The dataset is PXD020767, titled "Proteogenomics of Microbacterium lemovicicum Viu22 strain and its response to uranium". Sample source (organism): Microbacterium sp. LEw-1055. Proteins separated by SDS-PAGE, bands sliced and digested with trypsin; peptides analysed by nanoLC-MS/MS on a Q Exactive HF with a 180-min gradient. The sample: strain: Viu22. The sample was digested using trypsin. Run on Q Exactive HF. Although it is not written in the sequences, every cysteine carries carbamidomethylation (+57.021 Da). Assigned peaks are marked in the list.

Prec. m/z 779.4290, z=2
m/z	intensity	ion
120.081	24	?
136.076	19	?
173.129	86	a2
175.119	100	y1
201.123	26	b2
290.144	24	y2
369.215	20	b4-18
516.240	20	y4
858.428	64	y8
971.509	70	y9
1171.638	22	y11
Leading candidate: TVSVTVLGALTPEDR
Probability: 0.99
Modifications: none | Chemical formula: C67H116N18O24 | Monoisotopic mass: 1556.8410 Da | Precursor mass error: +1.6 ppm | Bonds covered: 7 of 14 | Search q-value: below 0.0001 | Observed mass: 1556.843 Da | Order not shown by the fragments: T1-V2, S3-V4, T5-V6, G8-T11, P12-E13